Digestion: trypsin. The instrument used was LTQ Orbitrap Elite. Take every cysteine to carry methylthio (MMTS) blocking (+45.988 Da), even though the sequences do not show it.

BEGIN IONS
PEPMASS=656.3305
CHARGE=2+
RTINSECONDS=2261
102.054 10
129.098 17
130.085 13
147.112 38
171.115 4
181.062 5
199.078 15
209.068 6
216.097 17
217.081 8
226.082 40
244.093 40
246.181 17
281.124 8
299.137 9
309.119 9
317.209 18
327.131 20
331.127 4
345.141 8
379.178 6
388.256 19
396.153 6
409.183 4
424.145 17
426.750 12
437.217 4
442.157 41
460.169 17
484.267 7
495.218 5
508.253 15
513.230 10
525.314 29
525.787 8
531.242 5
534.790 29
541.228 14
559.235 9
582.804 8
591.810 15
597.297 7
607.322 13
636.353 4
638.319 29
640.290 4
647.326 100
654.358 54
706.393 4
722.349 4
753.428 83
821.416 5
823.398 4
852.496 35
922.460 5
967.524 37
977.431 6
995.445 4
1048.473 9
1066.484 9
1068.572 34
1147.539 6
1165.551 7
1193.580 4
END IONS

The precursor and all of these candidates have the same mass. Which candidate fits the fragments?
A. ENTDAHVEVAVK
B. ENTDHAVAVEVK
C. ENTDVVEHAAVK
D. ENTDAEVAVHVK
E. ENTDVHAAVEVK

Answer: C
b and y ions with a match: 15 for A, 14 for B, 20 for C, 14 for D and 16 for E.

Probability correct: 99%
Interpreted peaks: {"y1": 147.11, "y2": 246.18, "y4": 388.26, "y5": 525.31, "y6": 654.36, "y7": 753.43, "y8": 852.50, "y8²⁺": 426.75, "y9": 967.52, "y9²⁺": 484.27, "y10": 1068.57, "y10²⁺": 534.79, "y11²⁺": 591.81, "b2": 244.09, "b3": 345.14, "b4": 460.17, "b5": 559.24, "b9": 995.45, "b10": 1066.48, "b11": 1165.55, "y1-NH3": 130.09, "y6-H2O": 636.35, "y10-H2O²⁺": 525.79, "y11-H2O²⁺": 582.80, "b2-H2O": 226.08, "b3-H2O": 327.13, "b4-H2O": 442.16, "b5-H2O": 541.23, "b6-H2O": 640.29, "b9-H2O": 977.43, "b10-H2O": 1048.47, "b11-H2O": 1147.54, "a1": 102.05, "a2": 216.10, "a5": 531.24, "precursor-H2O²⁺": 647.33, "int. TD": 217.08, "int. NTD": 331.13, "int. EHAA": 409.18, "int. VEHA": 437.22}